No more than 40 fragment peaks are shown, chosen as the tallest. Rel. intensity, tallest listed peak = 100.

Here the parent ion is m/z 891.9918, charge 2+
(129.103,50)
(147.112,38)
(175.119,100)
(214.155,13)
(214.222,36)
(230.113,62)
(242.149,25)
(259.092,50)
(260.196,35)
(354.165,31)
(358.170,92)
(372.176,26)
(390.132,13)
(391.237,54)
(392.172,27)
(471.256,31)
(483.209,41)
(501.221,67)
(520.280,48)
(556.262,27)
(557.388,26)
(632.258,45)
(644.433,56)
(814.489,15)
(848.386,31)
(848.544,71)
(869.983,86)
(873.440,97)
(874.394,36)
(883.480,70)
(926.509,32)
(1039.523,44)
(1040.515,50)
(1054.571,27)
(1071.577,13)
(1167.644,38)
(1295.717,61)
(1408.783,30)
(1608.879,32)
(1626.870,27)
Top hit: TQQIQLQEQEIIRR - secure
Mods: none
Molecular formula: C75H131N25O25
Monoisotopic mass: 1781.9748 Da
Share of listed intensity explained: 35%
Bond coverage: 6 of 13
Taxon: Dreissena polymorpha
Precursor neutral mass: 1781.969 Da
Annotated peaks:
(129.103,50) = unknown
(147.112,38) = unknown
(175.119,100) = y1
(214.155,13) = unknown
(214.222,36) = unknown
(230.113,62) = b2
(242.149,25) = unknown
(259.092,50) = unknown
(260.196,35) = unknown
(354.165,31) = unknown
(358.170,92) = b3
(372.176,26) = unknown
(390.132,13) = unknown
(391.237,54) = unknown
(392.172,27) = unknown
(471.256,31) = b4
(483.209,41) = unknown
(501.221,67) = unknown
(520.280,48) = unknown
(556.262,27) = unknown
(557.388,26) = y4
(632.258,45) = unknown
(644.433,56) = unknown
(814.489,15) = y6
(848.386,31) = unknown
(848.544,71) = unknown
(869.983,86) = unknown
(873.440,97) = unknown
(874.394,36) = unknown
(883.480,70) = precursor-17^2
(926.509,32) = y7-17
(1039.523,44) = unknown
(1040.515,50) = unknown
(1054.571,27) = y8-17
(1071.577,13) = unknown
(1167.644,38) = y9-17
(1295.717,61) = y10-17
(1408.783,30) = y11-17
(1608.879,32) = b13
(1626.870,27) = unknown

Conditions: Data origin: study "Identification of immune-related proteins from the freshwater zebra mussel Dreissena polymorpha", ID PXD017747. The sample was prepared from Dreissena polymorpha. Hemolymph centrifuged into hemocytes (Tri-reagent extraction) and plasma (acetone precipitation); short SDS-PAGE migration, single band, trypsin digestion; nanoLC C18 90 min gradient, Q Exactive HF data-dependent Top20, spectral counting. The sample was digested using trypsin. These spectra were measured on Q Exactive HF.